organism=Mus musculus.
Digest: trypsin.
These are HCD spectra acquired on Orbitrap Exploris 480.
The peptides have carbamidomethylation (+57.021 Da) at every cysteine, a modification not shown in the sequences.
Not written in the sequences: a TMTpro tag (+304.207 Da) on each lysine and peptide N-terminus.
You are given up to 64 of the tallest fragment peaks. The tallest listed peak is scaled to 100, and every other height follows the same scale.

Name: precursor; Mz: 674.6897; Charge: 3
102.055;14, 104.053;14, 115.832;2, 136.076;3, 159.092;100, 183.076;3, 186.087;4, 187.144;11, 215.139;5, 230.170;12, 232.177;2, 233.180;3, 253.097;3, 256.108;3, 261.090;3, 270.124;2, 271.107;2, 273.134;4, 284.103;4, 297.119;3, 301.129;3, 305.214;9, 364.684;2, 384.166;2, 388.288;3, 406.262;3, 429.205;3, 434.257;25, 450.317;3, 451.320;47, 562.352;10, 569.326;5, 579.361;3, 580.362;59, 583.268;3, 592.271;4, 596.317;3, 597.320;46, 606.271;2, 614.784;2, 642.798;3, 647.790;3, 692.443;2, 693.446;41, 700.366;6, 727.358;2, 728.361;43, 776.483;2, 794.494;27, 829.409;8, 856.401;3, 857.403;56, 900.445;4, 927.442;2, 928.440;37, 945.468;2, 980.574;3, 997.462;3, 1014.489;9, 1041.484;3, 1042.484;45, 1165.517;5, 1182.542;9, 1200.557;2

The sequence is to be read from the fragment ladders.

A neutral mass of 2021.047 Da follows from the precursor at m/z 674.6897 with charge 3+.

y-ion ladder, read starting at the C-terminus, from H2O plus a proton (19.018):
y1 451.320: +432.302 = K(+304.21)
y2 580.362: +129.042 = E
y3 693.446: +113.084 = L/I
y4 794.494: +101.048 = T
y5 980.574: +186.080 = W
Last y ion to whole peptide (MH+): 1041.48 = a gap (residues unknown)

b ions read from the N-terminal end; the starting point is a proton (1.007):
b1 434.257: +433.250 = E with the terminal +304.21
b2 597.320: +163.063 = Y
b3 728.361: +131.041 = M
b4 857.403: +129.042 = E
b5 928.440: +71.037 = A
b6 1042.484: +114.044 = N

The sequence assigned to this spectrum is EYMEANWTLEK, and its computed mass is 2021.043 Da. Note that the steps do not separate L from I.

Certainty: 99%
Peak identities: 451.320 -> y1; 580.362 -> y2; 693.446 -> y3; 794.494 -> y4; 980.574 -> y5; 434.257 -> b1; 597.320 -> b2; 728.361 -> b3; 857.403 -> b4; 928.440 -> b5; 1042.484 -> b6; 562.352 -> y2-H2O; 776.483 -> y4-H2O; 406.262 -> a1; 569.326 -> a2; 700.366 -> a3; 829.409 -> a4; 900.445 -> a5; 1014.489 -> a6; 186.087 -> AN internal; 187.144 -> TL-CO internal; 215.139 -> TL internal; 261.090 -> ME internal; 273.134 -> NW-CO internal; 301.129 -> NW internal; 102.055 -> E immonium; 104.053 -> M immonium; 136.076 -> Y immonium; 159.092 -> W immonium; 305.214 -> tag ion